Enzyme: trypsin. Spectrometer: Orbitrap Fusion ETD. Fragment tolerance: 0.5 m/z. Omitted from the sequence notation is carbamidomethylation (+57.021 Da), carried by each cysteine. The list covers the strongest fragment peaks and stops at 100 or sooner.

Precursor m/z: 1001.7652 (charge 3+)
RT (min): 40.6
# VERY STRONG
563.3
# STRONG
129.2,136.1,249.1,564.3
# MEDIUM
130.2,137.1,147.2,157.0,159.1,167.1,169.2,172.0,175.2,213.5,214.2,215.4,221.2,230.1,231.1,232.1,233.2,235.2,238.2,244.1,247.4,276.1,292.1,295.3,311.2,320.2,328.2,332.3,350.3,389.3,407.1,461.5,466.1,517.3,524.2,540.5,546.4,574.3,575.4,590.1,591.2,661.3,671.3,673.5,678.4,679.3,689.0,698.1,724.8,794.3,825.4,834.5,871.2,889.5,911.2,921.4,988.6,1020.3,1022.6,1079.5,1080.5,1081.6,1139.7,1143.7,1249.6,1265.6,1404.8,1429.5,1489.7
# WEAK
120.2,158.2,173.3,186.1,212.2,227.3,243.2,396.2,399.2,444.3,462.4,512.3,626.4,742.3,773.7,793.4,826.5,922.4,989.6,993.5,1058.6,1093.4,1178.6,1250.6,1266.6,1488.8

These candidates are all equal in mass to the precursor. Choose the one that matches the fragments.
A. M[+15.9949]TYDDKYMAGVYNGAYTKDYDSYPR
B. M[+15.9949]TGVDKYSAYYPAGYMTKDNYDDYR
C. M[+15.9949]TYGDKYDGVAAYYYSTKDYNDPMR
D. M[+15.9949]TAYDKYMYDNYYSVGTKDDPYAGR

(D)
Match counts for b and y ions: 3 for A, 8 for B, 5 for C and 21 for D.

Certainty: 0.98
Labelled peaks: imm(Y) = 136.1, y1 = 175.2, a2 = 221.2, y2 = 232.1, b2 = 249.1, a3 = 292.1, b3 = 320.2, y5 = 563.3, y5 13C = 564.3, y11++ = 590.1, y6-NH3 = 661.3, y6 = 678.4, y6 13C = 679.3, y7 = 793.4, b7 or y22-H2O+++ = 889.5, y8 = 921.4, y8 13C = 922.4, b8 = 1020.3, y9 = 1022.6, y10 = 1079.5, y10 13C = 1080.5, y11 = 1178.6, y12 = 1265.6, y12 13C = 1266.6